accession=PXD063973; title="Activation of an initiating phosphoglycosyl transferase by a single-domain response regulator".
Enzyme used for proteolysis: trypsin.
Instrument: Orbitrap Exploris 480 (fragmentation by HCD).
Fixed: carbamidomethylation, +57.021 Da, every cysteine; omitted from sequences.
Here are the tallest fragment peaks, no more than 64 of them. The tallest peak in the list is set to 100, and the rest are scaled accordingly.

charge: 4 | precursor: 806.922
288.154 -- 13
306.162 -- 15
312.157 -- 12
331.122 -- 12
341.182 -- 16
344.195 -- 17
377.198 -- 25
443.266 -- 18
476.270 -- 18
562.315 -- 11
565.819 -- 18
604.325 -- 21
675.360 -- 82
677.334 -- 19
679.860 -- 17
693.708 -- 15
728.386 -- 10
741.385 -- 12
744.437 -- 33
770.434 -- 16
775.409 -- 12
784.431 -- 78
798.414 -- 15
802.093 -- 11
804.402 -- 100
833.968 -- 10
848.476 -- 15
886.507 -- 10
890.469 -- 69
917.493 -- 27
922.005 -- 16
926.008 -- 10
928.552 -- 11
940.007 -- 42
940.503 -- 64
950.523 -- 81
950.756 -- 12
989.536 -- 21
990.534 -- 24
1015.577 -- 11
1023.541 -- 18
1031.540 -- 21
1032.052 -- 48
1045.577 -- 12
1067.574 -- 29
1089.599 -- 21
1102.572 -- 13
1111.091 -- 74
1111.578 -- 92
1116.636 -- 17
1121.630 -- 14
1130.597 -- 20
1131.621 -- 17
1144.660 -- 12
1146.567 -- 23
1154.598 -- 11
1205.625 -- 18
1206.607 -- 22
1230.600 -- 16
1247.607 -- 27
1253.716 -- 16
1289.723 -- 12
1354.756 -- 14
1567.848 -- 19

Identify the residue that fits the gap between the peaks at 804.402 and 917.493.
The peaks are 113.091 apart, matching leucine or isoleucine (L/I) with residue mass 113.084.

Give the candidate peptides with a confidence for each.
1. VPFVLTGSIRDDGPLPDVVTDNLEAQVAMR (99%)

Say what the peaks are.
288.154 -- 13 none
306.162 -- 15 y2
312.157 -- 12 int(PDV)
331.122 -- 12 none
341.182 -- 16 none
344.195 -- 17 b3
377.198 -- 25 y3
443.266 -- 18 b4
476.270 -- 18 y4
562.315 -- 11 none
565.819 -- 18 none
604.325 -- 21 y5
675.360 -- 82 y6
677.334 -- 19 none
679.860 -- 17 none
693.708 -- 15 none
728.386 -- 10 none
741.385 -- 12 none
744.437 -- 33 none
770.434 -- 16 none
775.409 -- 12 b15-H2O^2
784.431 -- 78 b15^2
798.414 -- 15 none
802.093 -- 11 none
804.402 -- 100 y7
833.968 -- 10 none
848.476 -- 15 none
886.507 -- 10 none
890.469 -- 69 b17^2
917.493 -- 27 y8
922.005 -- 16 none
926.008 -- 10 none
928.552 -- 11 none
940.007 -- 42 b18^2
940.503 -- 64 b18^2+i
950.523 -- 81 none
950.756 -- 12 none
989.536 -- 21 b19^2
990.534 -- 24 none
1015.577 -- 11 none
1023.541 -- 18 none
1031.540 -- 21 y9
1032.052 -- 48 none
1045.577 -- 12 none
1067.574 -- 29 none
1089.599 -- 21 none
1102.572 -- 13 none
1111.091 -- 74 none
1111.578 -- 92 none
1116.636 -- 17 none
1121.630 -- 14 none
1130.597 -- 20 none
1131.621 -- 17 none
1144.660 -- 12 none
1146.567 -- 23 y10
1154.598 -- 11 b22^2
1205.625 -- 18 none
1206.607 -- 22 none
1230.600 -- 16 y11-NH3
1247.607 -- 27 y11
1253.716 -- 16 none
1289.723 -- 12 none
1354.756 -- 14 none
1567.848 -- 19 b15